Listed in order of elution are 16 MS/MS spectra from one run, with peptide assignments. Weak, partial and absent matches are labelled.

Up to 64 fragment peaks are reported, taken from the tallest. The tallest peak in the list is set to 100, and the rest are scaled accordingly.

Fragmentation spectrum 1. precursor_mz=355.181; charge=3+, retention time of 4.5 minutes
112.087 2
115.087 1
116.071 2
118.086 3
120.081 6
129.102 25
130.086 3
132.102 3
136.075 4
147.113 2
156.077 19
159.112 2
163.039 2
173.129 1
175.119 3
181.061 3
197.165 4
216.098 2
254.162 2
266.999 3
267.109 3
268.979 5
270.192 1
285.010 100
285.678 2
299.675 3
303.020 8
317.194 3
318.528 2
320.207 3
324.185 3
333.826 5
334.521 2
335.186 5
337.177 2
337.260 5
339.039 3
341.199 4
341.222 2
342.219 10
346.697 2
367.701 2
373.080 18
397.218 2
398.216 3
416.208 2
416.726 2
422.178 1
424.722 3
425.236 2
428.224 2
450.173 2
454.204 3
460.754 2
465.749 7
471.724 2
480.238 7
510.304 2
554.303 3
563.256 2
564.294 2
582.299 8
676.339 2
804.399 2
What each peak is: 156.077 is y1+ +H, 397.218 is y3+ +LQ, 510.304 is y4+ +L, 324.185 is y5++ +H, 367.701 is y6++ +S, 424.722 is y7++ +N, 216.098 is b2+ +SQ, 267.109 is y2-NH3+, 416.208 is y7-NH3++, 480.238 is y8-NH3++
Best hit: SQNSHLLQH (prob. 90%)
Explained intensity: 13%
Cleavages seen: 6 of 8
Protein: Zinc finger protein 619 (ZNF619, Q8N2I2)
Order taken from the database: S1-Q2, L7-Q8

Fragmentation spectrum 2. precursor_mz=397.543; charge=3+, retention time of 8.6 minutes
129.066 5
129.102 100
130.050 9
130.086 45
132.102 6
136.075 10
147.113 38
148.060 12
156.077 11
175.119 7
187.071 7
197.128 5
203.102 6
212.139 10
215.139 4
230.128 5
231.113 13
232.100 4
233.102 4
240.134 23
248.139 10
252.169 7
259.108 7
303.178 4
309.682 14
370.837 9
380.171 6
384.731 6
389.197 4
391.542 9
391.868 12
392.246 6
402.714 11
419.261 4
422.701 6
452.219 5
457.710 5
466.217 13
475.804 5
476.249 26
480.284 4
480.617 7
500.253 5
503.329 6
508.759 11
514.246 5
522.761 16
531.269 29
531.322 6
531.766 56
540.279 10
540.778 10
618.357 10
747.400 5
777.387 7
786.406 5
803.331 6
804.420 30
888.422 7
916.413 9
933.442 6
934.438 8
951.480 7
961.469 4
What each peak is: 175.119 is y1+ +R, 503.329 is y4+ +TKV, 252.169 is y4++, 618.357 is y5+ +D, 309.682 is y5++, 804.420 is y7+ +EG, 402.714 is y7++, 786.406 is y7-H2O+, 391.542 is p-H2O+++, 391.868 is p-NH3+++
Best hit: RTEEGDTKVR (prob. 65%)

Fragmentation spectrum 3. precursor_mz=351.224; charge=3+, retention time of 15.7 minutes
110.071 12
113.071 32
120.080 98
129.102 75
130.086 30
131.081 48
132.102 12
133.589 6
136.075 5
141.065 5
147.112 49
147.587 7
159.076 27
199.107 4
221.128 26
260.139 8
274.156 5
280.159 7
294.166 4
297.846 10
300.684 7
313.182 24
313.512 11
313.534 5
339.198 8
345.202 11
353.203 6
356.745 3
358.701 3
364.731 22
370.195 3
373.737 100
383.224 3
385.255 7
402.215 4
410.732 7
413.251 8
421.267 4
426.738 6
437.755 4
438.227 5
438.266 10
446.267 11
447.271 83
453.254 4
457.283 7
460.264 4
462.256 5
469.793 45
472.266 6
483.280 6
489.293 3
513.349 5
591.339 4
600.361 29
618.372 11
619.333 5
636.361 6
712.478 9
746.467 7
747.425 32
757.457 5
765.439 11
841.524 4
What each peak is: 132.102 is y1+ +L, 385.255 is y3+ +PR, 513.349 is y4+ +K, 712.478 is y6+ +AK, 356.745 is y6++, 841.524 is y7+ +E, 421.267 is y7++, 469.793 is y8++ +P
Best hit: LPEAKKPRL (prob. 80%)

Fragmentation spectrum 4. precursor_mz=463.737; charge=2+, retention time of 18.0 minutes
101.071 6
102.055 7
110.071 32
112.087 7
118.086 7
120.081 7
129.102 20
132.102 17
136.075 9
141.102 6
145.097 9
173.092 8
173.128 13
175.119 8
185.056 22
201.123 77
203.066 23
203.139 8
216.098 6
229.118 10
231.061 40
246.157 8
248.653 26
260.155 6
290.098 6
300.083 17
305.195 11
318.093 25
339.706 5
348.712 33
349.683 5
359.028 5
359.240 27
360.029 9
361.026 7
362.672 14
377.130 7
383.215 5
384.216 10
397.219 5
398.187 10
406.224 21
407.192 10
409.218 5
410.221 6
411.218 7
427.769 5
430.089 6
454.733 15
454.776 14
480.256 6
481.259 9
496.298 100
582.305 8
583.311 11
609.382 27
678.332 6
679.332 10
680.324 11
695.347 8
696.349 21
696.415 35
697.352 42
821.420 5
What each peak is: 132.102 is y1+ +L, 203.139 is y2+ +A, 359.240 is y3+ +R, 496.298 is y4+ +H, 248.653 is y4++, 609.382 is y5+ +L, 305.195 is y5++, 696.415 is y6+ +S, 348.712 is y6++, 406.224 is y7++ +D, 231.061 is b2+ +DD, 318.093 is b3+ +S, 362.672 is b6++ +LHR, 398.187 is b7++ +A, 339.706 is y6-H2O++, 397.219 is y7-H2O++, 300.083 is b3-H2O+, 203.066 is a2+, 290.098 is a3+, 454.733 is p-H2O++, 173.128 is int SL-CO, 201.123 is int SL, 110.071 is imm(H), 112.087 is imm(R-NH3)
Best hit: DDSLHRAL (prob. 98%)
Explained intensity: 61%
Cleavages seen: 7 of 7
Protein: Partitioning defective 6 homolog alpha (PARD6A, Q9NPB6)
Order taken from the database: none

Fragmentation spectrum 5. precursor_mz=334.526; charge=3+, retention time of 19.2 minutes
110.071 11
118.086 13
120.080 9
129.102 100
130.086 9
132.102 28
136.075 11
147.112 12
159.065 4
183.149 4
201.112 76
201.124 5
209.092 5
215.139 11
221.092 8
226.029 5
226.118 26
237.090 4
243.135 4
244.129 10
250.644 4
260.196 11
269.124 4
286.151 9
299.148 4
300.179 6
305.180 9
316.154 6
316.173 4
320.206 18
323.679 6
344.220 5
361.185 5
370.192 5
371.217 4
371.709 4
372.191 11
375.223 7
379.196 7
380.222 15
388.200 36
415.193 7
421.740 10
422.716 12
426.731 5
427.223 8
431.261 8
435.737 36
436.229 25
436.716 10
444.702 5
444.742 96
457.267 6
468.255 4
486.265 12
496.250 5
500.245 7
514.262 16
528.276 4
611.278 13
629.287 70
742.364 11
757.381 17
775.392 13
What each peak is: 132.102 is y1+ +L, 260.196 is y2+ +K, 375.223 is y3+ +D, 380.222 is y6++ +REV, 444.742 is y7++ +E, 243.135 is b2+ +LE, 528.276 is b4+ +RE, 435.737 is b7++ +VDK, 457.267 is y4-NH3+, 371.217 is y6-H2O++, 371.709 is y6-NH3++, 436.229 is y7-NH3++, 426.731 is b7-H2O++, 427.223 is b7-NH3++, 215.139 is a2+, 415.193 is int ERE, 500.245 is int REVD, 514.262 is int EREV
Best hit: LEREVDKL (prob. 95%)
Explained intensity: 32%
Cleavages seen: 6 of 7
Protein: Transcription factor MafF (MAFF, Q9ULX9)
Order taken from the database: R3-E4

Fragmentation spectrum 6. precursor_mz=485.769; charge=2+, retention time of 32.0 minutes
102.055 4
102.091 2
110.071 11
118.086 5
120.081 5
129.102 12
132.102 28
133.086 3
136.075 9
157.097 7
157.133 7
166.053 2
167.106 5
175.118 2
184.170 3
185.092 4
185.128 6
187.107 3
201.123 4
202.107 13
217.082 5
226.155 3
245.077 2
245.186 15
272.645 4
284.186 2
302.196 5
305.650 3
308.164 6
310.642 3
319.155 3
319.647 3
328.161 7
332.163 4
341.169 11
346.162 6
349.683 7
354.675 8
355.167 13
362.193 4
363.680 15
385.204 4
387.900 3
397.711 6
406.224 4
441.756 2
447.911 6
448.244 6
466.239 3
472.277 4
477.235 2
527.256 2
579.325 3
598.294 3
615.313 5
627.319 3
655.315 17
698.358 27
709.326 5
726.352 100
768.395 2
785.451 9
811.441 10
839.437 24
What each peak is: 132.102 is y1+ +L, 245.186 is y2+ +L, 527.256 is b5+, 655.315 is b6+ +Q, 328.161 is b6++, 726.352 is b7+ +A, 363.680 is b7++, 839.437 is b8+ +L, 319.155 is b6-H2O++, 319.647 is b6-NH3++, 709.326 is b7-NH3+, 354.675 is b7-H2O++, 355.167 is b7-NH3++, 627.319 is a6+, 698.358 is a7+, 811.441 is a8+, 157.133 is int AL-CO, 185.128 is int AL, 217.082 is int DT, 598.294 is int PRDTQ
Best hit: GPRDTQALL (prob. 80%)

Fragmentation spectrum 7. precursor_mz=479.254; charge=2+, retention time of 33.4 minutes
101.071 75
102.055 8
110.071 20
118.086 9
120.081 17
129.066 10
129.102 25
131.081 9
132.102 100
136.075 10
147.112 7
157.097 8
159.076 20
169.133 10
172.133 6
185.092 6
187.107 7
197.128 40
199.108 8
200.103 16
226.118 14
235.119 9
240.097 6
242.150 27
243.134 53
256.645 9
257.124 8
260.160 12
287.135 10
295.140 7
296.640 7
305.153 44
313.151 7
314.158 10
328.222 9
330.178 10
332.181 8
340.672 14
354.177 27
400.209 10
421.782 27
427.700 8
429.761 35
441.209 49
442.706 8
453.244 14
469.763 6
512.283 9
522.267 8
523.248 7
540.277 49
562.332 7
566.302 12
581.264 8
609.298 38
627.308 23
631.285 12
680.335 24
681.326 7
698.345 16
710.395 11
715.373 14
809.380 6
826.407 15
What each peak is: 132.102 is y1+ +L, 260.160 is y2+ +Q, 185.092 is b2+ +SP, 313.151 is b3+ +Q, 441.209 is b4+ +Q, 540.277 is b5+ +V, 627.308 is b6+ +S, 698.345 is b7+ +A, 826.407 is b8+ +Q, 242.150 is y2-H2O+, 243.134 is y2-NH3+, 295.140 is b3-H2O+, 522.267 is b5-H2O+, 523.248 is b5-NH3+, 609.298 is b6-H2O+, 680.335 is b7-H2O+, 809.380 is b8-NH3+, 157.097 is a2+, 512.283 is a5+, 287.135 is int SAQ, 354.177 is int PQQ, 453.244 is int PQQV, 101.071 is imm(Q)
Best hit: SPQQVSAQL (prob. 98%)
Explained intensity: 53%
Cleavages seen: 7 of 8
Protein: Transcriptional regulator QRICH1 (QRICH1, Q2TAL8)
Order taken from the database: S1-P2

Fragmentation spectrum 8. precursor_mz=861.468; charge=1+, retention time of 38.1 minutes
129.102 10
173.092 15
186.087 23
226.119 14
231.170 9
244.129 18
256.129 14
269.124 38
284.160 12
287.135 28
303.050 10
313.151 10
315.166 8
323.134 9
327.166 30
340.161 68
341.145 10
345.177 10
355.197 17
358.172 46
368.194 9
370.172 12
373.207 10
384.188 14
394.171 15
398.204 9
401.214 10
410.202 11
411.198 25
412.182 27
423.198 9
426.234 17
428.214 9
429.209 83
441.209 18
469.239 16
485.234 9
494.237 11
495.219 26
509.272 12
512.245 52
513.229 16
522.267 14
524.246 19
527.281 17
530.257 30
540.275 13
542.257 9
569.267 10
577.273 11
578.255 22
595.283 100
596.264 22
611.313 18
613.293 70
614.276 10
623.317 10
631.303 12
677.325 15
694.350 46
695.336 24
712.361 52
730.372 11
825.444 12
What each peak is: 231.170 is y2+ +VL, 186.087 is b2+ +NA, 287.135 is b3+ +T, 358.172 is b4+ +A, 429.209 is b5+ +A, 530.257 is b6+ +T, 631.303 is b7+ +T, 730.372 is b8+ +V, 340.161 is b4-H2O+, 341.145 is b4-NH3+, 411.198 is b5-H2O+, 412.182 is b5-NH3+, 512.245 is b6-H2O+, 513.229 is b6-NH3+, 613.293 is b7-H2O+, 614.276 is b7-NH3+, 712.361 is b8-H2O+, 401.214 is a5+, 173.092 is int AT, 226.119 is int ATA-H2O, 244.129 is int ATA, 315.166 is int ATAA, 345.177 is int TAAT, 373.207 is int ATTV
Best hit: NATAATTVL (prob. 98%)
Explained intensity: 48%
Cleavages seen: 7 of 8
Protein: REST corepressor 1 (RCOR1, Q9UKL0)
Order taken from the database: N1-A2

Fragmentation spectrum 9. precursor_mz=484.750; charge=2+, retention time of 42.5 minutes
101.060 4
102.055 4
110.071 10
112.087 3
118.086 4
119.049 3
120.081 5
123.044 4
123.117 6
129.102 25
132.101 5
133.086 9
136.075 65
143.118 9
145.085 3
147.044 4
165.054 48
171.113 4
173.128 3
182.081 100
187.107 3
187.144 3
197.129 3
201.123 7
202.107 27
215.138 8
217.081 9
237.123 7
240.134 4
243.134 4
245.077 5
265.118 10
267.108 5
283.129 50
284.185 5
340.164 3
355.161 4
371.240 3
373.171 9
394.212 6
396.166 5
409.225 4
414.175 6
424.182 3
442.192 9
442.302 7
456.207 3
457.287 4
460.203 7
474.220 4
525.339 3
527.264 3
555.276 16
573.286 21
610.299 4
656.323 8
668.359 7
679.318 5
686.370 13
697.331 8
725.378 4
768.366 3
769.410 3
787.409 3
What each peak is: 182.081 is y1+ +Y, 283.129 is y2+ +T, 245.077 is b2+ +DE, 373.171 is b3+ +K, 460.203 is b4+ +S, 573.286 is b5+ +I, 686.370 is b6+ +I, 394.212 is b7++ +T, 265.118 is y2-H2O+, 355.161 is b3-H2O+, 442.192 is b4-H2O+, 555.276 is b5-H2O+, 668.359 is b6-H2O+, 769.410 is b7-H2O+, 217.081 is a2+, 173.128 is int SI-CO, 187.144 is int IT-CO, 197.129 is int IT-H2O, 201.123 is int SI, 215.138 is int IT, 442.302 is int KSII, 102.055 is imm(E), 136.075 is imm(Y)
Best hit: DEKSIITY (prob. 95%)
Explained intensity: 57%
Cleavages seen: 6 of 7
Order taken from the database: D1-E2

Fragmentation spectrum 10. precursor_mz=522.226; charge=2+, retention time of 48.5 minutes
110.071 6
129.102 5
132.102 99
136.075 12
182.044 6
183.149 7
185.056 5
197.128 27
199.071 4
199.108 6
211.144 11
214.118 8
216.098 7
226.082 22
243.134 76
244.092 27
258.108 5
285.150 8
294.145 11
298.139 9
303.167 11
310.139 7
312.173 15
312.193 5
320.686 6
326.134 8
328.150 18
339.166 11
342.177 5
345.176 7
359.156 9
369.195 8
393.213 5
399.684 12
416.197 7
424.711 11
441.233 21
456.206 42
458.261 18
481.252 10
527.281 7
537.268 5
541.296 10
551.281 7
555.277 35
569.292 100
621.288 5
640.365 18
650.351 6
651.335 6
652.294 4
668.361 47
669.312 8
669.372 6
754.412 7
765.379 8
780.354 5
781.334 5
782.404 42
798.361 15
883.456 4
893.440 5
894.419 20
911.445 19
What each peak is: no assignments
Best hit: no reliable match

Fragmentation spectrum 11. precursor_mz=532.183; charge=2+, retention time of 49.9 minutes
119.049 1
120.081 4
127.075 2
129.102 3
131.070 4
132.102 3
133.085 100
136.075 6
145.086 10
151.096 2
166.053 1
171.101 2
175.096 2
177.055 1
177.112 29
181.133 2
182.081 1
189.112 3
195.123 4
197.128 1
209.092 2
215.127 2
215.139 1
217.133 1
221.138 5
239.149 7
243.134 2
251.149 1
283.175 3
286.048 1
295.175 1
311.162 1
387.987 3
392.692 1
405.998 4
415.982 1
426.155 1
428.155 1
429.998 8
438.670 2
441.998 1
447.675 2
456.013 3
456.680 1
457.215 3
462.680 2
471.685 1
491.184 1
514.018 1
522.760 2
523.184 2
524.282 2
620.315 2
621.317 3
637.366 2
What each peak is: no assignments
Best hit: not identified

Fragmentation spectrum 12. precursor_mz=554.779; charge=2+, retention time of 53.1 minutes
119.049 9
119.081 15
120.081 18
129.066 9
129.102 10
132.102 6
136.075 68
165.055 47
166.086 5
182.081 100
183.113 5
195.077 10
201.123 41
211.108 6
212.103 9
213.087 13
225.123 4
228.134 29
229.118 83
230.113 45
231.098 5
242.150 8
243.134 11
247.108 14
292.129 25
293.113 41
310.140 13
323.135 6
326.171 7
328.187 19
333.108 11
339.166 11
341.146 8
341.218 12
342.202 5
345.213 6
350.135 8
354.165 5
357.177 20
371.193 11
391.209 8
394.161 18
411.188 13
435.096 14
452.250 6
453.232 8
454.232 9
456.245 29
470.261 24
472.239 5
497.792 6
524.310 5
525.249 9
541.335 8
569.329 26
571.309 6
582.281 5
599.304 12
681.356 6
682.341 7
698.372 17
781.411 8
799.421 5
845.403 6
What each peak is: 182.081 is y1+ +Y, 310.140 is y2+ +Q, 411.188 is y3+ +T, 229.118 is b2+ +VE, 328.187 is b3+ +V, 456.245 is b4+ +Q, 569.329 is b5+ +L, 698.372 is b6+ +E, 799.421 is b7+ +T, 292.129 is y2-H2O+, 293.113 is y2-NH3+, 394.161 is y3-NH3+, 211.108 is b2-H2O+, 781.411 is b7-H2O+, 201.123 is a2+, 541.335 is a5+, 212.103 is int TQ-H2O, 213.087 is int ET-H2O, 225.123 is int LE-H2O, 228.134 is int VQ, 230.113 is int TQ, 231.098 is int ET, 242.150 is int QL, 243.134 is int LE, 339.166 is int EVQ-H2O, 341.218 is int VQL, 357.177 is int EVQ, 371.193 is int QLE, 470.261 is int EVQL, 472.239 is int QLET, 136.075 is imm(Y)
Best hit: VEVQLETQY (prob. 98%)
Explained intensity: 70%
Cleavages seen: 7 of 8
Protein: Protein orai-2 (ORAI2, Q96SN7)
Order taken from the database: V1-E2

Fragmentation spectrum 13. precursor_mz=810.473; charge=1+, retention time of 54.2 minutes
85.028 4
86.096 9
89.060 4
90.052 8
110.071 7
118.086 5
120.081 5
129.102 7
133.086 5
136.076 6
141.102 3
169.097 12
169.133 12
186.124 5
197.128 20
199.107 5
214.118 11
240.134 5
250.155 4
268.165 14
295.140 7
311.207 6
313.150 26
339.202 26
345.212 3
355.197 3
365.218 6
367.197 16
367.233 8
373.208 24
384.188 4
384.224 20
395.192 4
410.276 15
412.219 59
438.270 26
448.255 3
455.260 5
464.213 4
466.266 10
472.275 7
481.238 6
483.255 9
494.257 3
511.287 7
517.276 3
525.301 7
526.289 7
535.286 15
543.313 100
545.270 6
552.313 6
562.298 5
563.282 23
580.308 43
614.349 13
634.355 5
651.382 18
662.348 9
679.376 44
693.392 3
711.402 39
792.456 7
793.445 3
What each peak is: 345.212 is y3+ +NVL, 543.313 is y5+ +PT, 614.349 is y6+ +A, 711.402 is y7+ +P, 197.128 is b2+ +VP, 268.165 is b3+ +A, 365.218 is b4+ +P, 466.266 is b5+ +T, 580.308 is b6+ +N, 679.376 is b7+ +V, 525.301 is y5-H2O+, 526.289 is y5-NH3+, 693.392 is y7-H2O+, 448.255 is b5-H2O+, 562.298 is b6-H2O+, 563.282 is b6-NH3+, 662.348 is b7-NH3+, 169.133 is a2+, 438.270 is a5+, 552.313 is a6+, 651.382 is a7+, 792.456 is p-H2O+, 793.445 is p-NH3+, 141.102 is int PA-CO, 169.097 is int PA, 186.124 is int NV-CO, 199.107 is int PT, 214.118 is int NV, 295.140 is int PTN-H2O, 313.150 is int PTN, 367.197 is int PAPT, 384.188 is int APTN, 412.219 is int PTNV, 481.238 is int PAPTN, 86.096 is imm(L/I)
Best hit: VPAPTNVL (prob. 99%)
Explained intensity: 72%
Cleavages seen: 7 of 7
Protein: Homeobox protein TGIF2 (TGIF2, Q9GZN2)
Order taken from the database: none

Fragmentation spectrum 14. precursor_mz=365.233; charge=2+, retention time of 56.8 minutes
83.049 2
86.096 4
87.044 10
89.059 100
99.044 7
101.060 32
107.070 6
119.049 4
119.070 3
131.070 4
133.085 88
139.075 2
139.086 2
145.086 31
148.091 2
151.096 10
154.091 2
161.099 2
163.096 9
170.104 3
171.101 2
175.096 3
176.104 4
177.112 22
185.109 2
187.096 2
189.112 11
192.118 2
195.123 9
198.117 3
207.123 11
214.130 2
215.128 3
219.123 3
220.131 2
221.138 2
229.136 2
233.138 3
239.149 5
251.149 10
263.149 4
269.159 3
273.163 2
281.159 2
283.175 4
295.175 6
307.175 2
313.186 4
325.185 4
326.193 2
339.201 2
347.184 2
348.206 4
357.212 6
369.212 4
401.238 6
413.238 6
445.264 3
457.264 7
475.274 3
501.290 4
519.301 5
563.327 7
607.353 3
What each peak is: no assignments
Best hit: not identified

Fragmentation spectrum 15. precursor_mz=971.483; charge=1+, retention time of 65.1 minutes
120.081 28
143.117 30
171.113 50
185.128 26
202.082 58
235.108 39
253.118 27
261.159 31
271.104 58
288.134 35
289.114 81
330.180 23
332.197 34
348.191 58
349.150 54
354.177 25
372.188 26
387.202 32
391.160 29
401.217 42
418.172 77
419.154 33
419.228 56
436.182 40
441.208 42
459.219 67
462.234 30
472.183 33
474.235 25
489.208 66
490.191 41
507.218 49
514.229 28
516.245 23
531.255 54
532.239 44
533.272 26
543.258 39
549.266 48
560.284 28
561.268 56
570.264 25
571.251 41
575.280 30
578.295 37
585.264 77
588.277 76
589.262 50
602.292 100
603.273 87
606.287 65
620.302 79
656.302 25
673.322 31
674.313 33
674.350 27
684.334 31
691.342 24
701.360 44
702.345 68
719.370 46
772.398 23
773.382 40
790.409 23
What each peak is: 253.118 is y2+ +AY, 171.113 is b2+ +AV, 372.188 is b4+ +SN, 459.219 is b5+ +S, 606.287 is b6+ +F, 719.370 is b7+ +L, 790.409 is b8+ +A, 235.108 is y2-H2O+, 348.191 is y3-H2O+, 354.177 is b4-H2O+, 441.208 is b5-H2O+, 588.277 is b6-H2O+, 589.262 is b6-NH3+, 701.360 is b7-H2O+, 702.345 is b7-NH3+, 772.398 is b8-H2O+, 773.382 is b8-NH3+, 143.117 is a2+, 578.295 is a6+, 271.104 is int SNS-H2O, 289.114 is int SNS, 332.197 is int FLA, 349.150 is int NSF, 419.228 is int SFLA, 436.182 is int SNSF, 462.234 is int NSFL, 120.081 is imm(F)
Best hit: AVSNSFLAY (prob. 95%)
Explained intensity: 44%
Cleavages seen: 6 of 8
Protein: Enhancer of mRNA-decapping protein 4 (EDC4, Q6P2E9)
Order taken from the database: A1-V2, S3-N4

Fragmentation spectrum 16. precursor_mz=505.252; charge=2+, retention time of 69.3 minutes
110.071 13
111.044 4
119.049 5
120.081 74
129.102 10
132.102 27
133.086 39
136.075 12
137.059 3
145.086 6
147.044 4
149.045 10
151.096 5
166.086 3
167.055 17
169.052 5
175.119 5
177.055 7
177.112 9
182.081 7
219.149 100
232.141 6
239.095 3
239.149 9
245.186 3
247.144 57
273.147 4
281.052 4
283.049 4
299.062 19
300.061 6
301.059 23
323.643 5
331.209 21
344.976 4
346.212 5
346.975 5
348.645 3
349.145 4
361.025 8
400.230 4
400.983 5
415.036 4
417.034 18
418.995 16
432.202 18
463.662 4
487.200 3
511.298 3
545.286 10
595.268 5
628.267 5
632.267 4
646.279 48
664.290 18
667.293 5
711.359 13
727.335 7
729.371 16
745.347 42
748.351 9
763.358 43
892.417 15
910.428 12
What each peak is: no assignments
Best hit: no reliable match

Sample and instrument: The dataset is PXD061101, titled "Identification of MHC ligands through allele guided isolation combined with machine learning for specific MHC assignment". The analysed material came from Homo sapiens. W6/32 immunoprecipitation of MHC class I from CHAPS lysates, TFA elution, split onto C18 Sep-Pak with 5/20/35/50% ACN or sequential elution, C18 desalting; nanoLC (EASY-nLC 1200, C18-AQ, 44 min) on Orbitrap Exploris 480 / Q Exactive, DDA. Recorded for this sample: strain: LP-1; material: cell line MHC class I immunopeptides; extract: 20% acetonitrile C18 elution. Protease treatment was omitted before the peptides were measured. The technique used to fragment the peptides was HCD.